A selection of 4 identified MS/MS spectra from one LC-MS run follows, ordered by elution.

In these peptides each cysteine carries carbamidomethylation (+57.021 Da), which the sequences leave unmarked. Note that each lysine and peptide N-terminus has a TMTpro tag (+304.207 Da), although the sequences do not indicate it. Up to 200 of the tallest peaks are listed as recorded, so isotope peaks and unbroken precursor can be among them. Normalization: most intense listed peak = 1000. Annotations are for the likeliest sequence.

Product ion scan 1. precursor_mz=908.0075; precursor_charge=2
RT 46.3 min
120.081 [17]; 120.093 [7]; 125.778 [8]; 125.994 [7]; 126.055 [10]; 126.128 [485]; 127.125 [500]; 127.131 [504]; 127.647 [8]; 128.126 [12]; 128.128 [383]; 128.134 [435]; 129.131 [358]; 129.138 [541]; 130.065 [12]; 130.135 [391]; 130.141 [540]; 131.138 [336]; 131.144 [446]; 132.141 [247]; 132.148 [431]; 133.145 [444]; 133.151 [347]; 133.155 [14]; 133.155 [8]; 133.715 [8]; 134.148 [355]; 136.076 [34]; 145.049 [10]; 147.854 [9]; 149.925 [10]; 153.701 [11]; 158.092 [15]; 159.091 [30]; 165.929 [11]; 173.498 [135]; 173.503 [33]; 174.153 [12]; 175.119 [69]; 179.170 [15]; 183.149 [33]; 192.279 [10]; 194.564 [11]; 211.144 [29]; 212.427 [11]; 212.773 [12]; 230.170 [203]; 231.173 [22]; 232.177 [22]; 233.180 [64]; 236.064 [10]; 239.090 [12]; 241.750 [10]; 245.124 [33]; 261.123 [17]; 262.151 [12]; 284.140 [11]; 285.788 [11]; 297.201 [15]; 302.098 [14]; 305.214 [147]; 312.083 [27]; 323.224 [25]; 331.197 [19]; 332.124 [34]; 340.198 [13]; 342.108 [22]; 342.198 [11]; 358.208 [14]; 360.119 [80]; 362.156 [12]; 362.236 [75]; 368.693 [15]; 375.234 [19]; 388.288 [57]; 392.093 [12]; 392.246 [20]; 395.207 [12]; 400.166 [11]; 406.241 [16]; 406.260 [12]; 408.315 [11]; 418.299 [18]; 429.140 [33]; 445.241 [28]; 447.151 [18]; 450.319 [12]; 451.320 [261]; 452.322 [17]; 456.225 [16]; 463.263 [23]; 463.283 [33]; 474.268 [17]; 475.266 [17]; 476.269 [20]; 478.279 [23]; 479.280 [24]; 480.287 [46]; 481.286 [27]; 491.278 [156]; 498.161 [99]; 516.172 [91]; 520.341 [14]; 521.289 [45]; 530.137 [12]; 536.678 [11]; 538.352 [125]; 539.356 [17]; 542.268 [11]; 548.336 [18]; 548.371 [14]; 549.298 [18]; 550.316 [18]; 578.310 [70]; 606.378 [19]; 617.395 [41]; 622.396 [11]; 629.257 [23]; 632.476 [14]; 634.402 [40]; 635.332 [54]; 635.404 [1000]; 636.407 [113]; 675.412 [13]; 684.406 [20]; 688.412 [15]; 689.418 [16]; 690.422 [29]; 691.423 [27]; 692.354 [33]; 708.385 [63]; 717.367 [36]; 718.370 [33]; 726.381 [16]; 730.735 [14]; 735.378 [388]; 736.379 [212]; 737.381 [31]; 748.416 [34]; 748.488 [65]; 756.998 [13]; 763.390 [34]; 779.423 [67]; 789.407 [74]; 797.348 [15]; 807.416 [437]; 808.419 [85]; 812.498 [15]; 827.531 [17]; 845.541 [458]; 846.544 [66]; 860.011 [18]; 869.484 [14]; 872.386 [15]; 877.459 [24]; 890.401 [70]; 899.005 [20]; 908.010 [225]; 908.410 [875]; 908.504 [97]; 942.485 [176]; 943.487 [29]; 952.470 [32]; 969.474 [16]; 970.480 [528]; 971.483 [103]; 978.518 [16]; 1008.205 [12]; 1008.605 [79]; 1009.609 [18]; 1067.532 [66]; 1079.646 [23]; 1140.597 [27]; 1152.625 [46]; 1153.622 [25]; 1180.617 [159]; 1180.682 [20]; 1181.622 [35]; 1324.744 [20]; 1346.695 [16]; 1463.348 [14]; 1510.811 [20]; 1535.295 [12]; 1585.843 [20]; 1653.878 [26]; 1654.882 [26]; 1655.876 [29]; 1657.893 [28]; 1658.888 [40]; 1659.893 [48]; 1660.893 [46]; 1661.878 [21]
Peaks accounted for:
mz,ion
451.32,y(1)
538.35,y(2)
635.40,y(3)
748.49,y(4)
845.54,y(5)
1008.61,y(6)
1079.65,y(7)
1180.68,y(8)
1324.74,y(10)
362.24,b(1)
491.28,b(2)
578.31,b(3)
635.33,b(4)
807.42,b(6)
970.48,b(7)
1067.53,b(8)
1180.62,b(9)
520.34,y(2)-H2O
617.40,y(3)-H2O
827.53,y(5)-H2O
789.41,b(6)-H2O
952.47,b(7)-H2O
1346.70,b(11)-H2O
463.28,a(2)
550.32,a(3)
779.42,a(6)
942.49,a(7)
1152.63,a(9)
899.01,p-H2O²⁺
908.01,p²⁺
183.15,internal PL-CO
211.14,internal PL
261.12,internal YP
445.24,internal AYPL
136.08,Y immonium
305.21,tag ion
126.13,tag reporter
127.13,tag reporter
127.13,tag reporter
128.13,tag reporter
128.13,tag reporter
128.13,tag reporter
129.13,tag reporter
129.14,tag reporter
130.14,tag reporter
130.14,tag reporter
131.14,tag reporter
131.14,tag reporter
132.14,tag reporter
132.15,tag reporter
133.15,tag reporter
133.15,tag reporter
133.16,tag reporter
133.16,tag reporter
134.15,tag reporter
452.32,y(1) iso1
539.36,y(2) iso1
636.41,y(3) iso1
808.42,b(6) iso1
846.54,y(5) iso1
908.50,p²⁺ iso1
943.49,a(7) iso1
971.48,b(7) iso1
1009.61,y(6) iso1
1153.62,a(9) iso1
1181.62,b(9) iso1
Call: GESGTAYPLPSK
Estimated probability: 0.99

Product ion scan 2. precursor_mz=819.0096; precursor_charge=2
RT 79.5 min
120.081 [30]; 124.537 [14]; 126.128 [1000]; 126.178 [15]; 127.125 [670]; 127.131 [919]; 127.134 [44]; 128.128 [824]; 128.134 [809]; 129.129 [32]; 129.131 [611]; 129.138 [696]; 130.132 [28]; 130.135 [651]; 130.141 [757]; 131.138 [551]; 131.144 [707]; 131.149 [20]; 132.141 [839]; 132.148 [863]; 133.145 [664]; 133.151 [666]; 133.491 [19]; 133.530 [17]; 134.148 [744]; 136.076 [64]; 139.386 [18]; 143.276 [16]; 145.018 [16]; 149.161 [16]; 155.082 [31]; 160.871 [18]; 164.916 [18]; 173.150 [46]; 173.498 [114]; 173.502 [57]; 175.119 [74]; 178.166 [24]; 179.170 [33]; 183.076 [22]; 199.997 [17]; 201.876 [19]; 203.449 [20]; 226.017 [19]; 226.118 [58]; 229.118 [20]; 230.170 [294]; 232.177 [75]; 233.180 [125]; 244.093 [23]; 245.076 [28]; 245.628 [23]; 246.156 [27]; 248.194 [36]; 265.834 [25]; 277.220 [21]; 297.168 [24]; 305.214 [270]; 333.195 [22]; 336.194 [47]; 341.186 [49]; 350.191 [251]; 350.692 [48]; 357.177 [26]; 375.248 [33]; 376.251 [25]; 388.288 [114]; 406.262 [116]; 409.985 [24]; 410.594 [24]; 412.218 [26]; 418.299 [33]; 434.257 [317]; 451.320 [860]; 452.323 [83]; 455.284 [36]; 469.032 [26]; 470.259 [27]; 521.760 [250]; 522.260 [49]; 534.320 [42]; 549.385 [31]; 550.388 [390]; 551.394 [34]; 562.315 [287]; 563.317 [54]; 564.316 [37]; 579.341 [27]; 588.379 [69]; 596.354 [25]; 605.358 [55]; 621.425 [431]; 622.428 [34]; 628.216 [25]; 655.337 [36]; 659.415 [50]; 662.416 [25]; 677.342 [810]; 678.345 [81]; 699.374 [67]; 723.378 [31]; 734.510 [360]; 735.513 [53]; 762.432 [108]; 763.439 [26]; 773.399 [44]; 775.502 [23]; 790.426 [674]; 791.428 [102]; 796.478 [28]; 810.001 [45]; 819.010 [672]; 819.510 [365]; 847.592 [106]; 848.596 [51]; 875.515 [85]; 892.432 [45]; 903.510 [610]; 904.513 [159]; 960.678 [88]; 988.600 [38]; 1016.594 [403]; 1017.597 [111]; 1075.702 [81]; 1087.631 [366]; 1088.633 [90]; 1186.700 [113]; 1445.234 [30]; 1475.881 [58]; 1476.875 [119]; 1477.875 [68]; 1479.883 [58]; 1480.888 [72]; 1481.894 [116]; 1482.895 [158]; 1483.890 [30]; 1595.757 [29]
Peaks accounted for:
mz,ion
451.32,y(1)
550.39,y(2)
621.43,y(3)
734.51,y(4)
847.59,y(5)
960.68,y(6)
1075.70,y(7)
434.26,b(1)
562.32,b(2)
677.34,b(3)
790.43,b(4)
903.51,b(5)
1016.59,b(6)
1087.63,b(7)
1186.70,b(8)
773.40,b(4)-NH3
406.26,a(1)
534.32,a(2)
762.43,a(4)
875.52,a(5)
988.60,a(6)
810.00,p-H2O²⁺
819.01,p²⁺
229.12,internal DL
244.09,internal QD
357.18,internal QDL
455.28,internal DLIL
470.26,internal QDLI
305.21,tag ion
126.13,tag reporter
127.13,tag reporter
127.13,tag reporter
127.13,tag reporter
128.13,tag reporter
128.13,tag reporter
129.13,tag reporter
129.13,tag reporter
129.14,tag reporter
130.13,tag reporter
130.14,tag reporter
130.14,tag reporter
131.14,tag reporter
131.14,tag reporter
131.15,tag reporter
132.14,tag reporter
132.15,tag reporter
133.15,tag reporter
133.15,tag reporter
134.15,tag reporter
452.32,y(1) iso1
551.39,y(2) iso1
563.32,b(2) iso1
564.32,b(2) iso2
622.43,y(3) iso1
678.35,b(3) iso1
735.51,y(4) iso1
763.44,a(4) iso1
791.43,b(4) iso1
819.51,p²⁺ iso1
848.60,y(5) iso1
904.51,b(5) iso1
1017.60,b(6) iso1
1088.63,b(7) iso1
Call: EQDLILAVK
Estimated probability: 0.99

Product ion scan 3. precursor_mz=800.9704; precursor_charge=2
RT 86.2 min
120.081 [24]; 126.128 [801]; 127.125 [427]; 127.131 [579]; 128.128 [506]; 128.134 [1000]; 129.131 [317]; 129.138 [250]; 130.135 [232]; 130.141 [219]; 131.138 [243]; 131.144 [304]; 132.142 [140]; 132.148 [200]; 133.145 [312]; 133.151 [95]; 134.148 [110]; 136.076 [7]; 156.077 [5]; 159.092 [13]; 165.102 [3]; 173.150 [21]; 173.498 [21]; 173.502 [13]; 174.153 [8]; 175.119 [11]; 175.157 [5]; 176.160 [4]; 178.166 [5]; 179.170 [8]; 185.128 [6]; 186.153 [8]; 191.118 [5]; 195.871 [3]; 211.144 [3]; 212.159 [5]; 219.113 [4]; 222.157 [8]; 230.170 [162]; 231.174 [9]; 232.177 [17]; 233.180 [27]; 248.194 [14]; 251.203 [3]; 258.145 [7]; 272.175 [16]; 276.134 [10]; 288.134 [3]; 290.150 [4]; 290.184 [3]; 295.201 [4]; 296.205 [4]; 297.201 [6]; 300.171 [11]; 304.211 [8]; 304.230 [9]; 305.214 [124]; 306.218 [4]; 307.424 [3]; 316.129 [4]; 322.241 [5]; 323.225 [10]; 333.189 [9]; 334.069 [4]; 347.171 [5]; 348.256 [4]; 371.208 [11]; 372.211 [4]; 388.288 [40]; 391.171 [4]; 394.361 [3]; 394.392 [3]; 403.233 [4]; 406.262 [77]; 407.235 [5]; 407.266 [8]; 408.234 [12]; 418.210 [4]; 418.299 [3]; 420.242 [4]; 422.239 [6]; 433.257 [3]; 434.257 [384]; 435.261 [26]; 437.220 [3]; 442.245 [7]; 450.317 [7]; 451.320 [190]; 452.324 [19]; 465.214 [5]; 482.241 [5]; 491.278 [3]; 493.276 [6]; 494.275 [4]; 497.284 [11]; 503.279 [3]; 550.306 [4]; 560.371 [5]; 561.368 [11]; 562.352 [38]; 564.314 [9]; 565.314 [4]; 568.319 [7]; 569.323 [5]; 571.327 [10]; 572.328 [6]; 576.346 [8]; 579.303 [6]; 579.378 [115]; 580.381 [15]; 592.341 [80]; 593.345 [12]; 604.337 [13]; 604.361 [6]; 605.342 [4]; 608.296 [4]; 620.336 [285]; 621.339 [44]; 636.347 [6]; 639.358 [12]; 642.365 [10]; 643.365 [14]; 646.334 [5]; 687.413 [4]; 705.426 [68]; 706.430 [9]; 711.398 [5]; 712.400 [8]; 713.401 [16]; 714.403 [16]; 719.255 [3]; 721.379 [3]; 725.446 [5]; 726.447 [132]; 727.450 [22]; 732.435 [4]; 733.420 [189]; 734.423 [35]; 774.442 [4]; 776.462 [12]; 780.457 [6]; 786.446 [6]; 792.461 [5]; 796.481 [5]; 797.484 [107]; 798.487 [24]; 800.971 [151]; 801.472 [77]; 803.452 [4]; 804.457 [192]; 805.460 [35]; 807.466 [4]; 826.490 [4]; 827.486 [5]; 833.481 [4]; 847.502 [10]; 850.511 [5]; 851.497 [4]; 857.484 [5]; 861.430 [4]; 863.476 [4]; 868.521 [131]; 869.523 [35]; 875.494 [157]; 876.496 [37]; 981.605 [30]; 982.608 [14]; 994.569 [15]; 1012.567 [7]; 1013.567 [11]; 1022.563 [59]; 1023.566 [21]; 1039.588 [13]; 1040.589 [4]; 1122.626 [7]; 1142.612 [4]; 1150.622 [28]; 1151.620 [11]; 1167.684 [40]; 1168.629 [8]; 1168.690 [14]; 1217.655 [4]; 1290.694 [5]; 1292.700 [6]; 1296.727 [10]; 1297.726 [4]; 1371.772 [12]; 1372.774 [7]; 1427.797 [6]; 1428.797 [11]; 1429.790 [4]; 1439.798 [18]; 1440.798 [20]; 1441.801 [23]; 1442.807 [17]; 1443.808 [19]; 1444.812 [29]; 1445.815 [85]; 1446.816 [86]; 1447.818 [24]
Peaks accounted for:
mz,ion
451.32,y(1)
579.38,y(2)
726.45,y(3)
797.48,y(4)
868.52,y(5)
981.61,y(6)
1167.68,y(7)
434.26,b(1)
620.34,b(2)
733.42,b(3)
804.46,b(4)
875.49,b(5)
1022.56,b(6)
1150.62,b(7)
561.37,y(2)-H2O
562.35,y(2)-NH3
780.46,y(4)-NH3
851.50,y(5)-NH3
786.45,b(4)-H2O
857.48,b(5)-H2O
406.26,a(1)
592.34,a(2)
705.43,a(3)
776.46,a(4)
847.50,a(5)
994.57,a(6)
1122.63,a(7)
792.46,p-NH3²⁺
800.97,p²⁺
185.13,internal IA
191.12,internal AF-CO
219.11,internal AF
272.18,internal WI-CO
276.13,internal FQ
290.15,internal AAF
300.17,internal WI
347.17,internal AFQ
371.21,internal WIA
403.23,internal IAAF
418.21,internal AAFQ
442.25,internal WIAA
120.08,F immonium
159.09,W immonium
305.21,tag ion
126.13,tag reporter
127.13,tag reporter
127.13,tag reporter
128.13,tag reporter
128.13,tag reporter
129.13,tag reporter
129.14,tag reporter
130.14,tag reporter
130.14,tag reporter
131.14,tag reporter
131.14,tag reporter
132.14,tag reporter
132.15,tag reporter
133.15,tag reporter
133.15,tag reporter
134.15,tag reporter
306.22,tag ion iso1
372.21,internal WIA iso1
407.27,a(1) iso1
435.26,b(1) iso1
452.32,y(1) iso1
580.38,y(2) iso1
593.35,a(2) iso1
621.34,b(2) iso1
706.43,a(3) iso1
727.45,y(3) iso1
734.42,b(3) iso1
798.49,y(4) iso1
801.47,p²⁺ iso1
805.46,b(4) iso1
869.52,y(5) iso1
876.50,b(5) iso1
982.61,y(6) iso1
1023.57,b(6) iso1
1151.62,b(7) iso1
1168.69,y(7) iso1
Call: EWIAAFQK
Estimated probability: 0.99

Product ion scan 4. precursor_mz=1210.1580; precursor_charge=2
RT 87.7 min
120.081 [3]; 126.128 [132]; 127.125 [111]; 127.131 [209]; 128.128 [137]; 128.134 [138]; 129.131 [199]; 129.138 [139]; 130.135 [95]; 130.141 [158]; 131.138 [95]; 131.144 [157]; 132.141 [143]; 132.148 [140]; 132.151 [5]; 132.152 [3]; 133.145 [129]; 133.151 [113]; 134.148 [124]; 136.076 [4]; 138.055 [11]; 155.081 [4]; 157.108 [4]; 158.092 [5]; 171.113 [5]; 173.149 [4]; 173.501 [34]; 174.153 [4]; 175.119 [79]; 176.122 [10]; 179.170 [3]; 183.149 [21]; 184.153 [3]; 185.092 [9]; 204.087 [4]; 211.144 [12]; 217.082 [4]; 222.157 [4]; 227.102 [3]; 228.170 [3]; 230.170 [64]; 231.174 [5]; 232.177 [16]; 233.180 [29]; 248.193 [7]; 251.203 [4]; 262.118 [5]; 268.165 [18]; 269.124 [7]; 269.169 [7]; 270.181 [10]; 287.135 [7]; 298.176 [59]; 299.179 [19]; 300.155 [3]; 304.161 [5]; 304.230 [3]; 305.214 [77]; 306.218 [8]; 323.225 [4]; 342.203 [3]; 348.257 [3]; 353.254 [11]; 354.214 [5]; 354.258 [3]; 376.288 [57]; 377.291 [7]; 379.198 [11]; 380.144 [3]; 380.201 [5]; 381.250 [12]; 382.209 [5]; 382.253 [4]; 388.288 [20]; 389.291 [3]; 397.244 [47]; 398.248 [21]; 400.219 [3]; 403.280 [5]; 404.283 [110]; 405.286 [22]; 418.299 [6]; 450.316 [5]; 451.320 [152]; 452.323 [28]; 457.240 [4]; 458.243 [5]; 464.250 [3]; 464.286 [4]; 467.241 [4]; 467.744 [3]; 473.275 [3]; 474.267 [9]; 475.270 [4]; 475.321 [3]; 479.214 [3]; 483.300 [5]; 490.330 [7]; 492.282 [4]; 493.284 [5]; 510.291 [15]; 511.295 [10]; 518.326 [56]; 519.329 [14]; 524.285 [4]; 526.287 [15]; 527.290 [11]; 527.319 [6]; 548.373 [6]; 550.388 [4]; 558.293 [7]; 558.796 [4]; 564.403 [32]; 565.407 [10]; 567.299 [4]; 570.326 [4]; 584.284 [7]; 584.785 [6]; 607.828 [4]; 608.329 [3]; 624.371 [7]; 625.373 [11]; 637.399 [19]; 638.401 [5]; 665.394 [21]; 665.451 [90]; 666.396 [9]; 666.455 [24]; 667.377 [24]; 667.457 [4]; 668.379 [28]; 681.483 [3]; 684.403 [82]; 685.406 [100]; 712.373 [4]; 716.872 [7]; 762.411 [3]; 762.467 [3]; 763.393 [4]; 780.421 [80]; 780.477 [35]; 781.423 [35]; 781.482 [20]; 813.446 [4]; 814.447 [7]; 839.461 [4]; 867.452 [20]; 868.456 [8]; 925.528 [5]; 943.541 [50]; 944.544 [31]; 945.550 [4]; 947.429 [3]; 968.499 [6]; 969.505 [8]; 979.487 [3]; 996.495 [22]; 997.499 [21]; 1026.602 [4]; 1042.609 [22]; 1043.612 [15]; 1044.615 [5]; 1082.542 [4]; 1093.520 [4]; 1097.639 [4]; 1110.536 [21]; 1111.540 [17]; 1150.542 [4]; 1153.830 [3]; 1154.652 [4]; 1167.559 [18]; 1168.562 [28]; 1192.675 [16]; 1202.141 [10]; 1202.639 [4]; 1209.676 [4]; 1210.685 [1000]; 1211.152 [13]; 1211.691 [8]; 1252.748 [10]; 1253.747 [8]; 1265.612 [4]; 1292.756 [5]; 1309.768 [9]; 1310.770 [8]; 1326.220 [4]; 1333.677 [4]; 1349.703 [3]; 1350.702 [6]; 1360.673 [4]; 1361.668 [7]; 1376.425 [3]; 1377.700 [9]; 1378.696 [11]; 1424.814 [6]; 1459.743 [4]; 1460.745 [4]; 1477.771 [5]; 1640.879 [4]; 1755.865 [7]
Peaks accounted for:
mz,ion
451.32,y(1)
564.40,y(2)
665.45,y(3)
780.48,y(4)
943.54,y(5)
1042.61,y(6)
1252.75,y(8)
1309.77,y(9)
404.28,b(1)
518.33,b(2)
665.39,b(3)
780.42,b(4)
867.45,b(5)
996.50,b(6)
1110.54,b(7)
1167.56,b(8)
1377.70,b(10)
762.47,y(4)-H2O
925.53,y(5)-H2O
762.41,b(4)-H2O
763.39,b(4)-NH3
1093.52,b(7)-NH3
1150.54,b(8)-NH3
1360.67,b(10)-NH3
1459.74,b(11)-NH3
376.29,a(1)
490.33,a(2)
637.40,a(3)
839.46,a(5)
968.50,a(6)
1082.54,a(7)
1349.70,a(10)
155.08,internal GP
183.15,internal PI-CO
211.14,internal PI
217.08,internal SE
262.12,internal NF
268.17,internal GPI
269.12,internal NGP
380.14,internal YDT
382.21,internal NGPI
473.28,internal PIVY
479.21,internal VYDT
120.08,F immonium
136.08,Y immonium
305.21,tag ion
126.13,tag reporter
127.13,tag reporter
127.13,tag reporter
128.13,tag reporter
128.13,tag reporter
129.13,tag reporter
129.14,tag reporter
130.14,tag reporter
130.14,tag reporter
131.14,tag reporter
131.14,tag reporter
132.14,tag reporter
132.15,tag reporter
132.15,tag reporter
132.15,tag reporter
133.15,tag reporter
133.15,tag reporter
134.15,tag reporter
184.15,internal PI-CO iso1
269.17,internal GPI iso1
306.22,tag ion iso1
377.29,a(1) iso1
405.29,b(1) iso1
452.32,y(1) iso1
519.33,b(2) iso1
565.41,y(2) iso1
638.40,a(3) iso1
666.40,b(3) iso1
666.46,y(3) iso1
667.46,y(3) iso2
781.42,b(4) iso1
781.48,y(4) iso1
868.46,b(5) iso1
944.54,y(5) iso1
945.55,y(5) iso2
969.51,a(6) iso1
997.50,b(6) iso1
1043.61,y(6) iso1
1044.62,y(6) iso2
1111.54,b(7) iso1
1253.75,y(8) iso1
1310.77,y(9) iso1
1378.70,b(10) iso1
1460.75,b(11)-NH3 iso1
Call: VNFDSENGPIVYDTLK
Estimated probability: 0.99

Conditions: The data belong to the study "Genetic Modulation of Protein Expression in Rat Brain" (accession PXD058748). Organism of origin: Rattus norvegicus. Sample details: material: whole brain. Digestion: trypsin. Tandem mass spectra were obtained on Orbitrap Fusion by means of HCD fragmentation.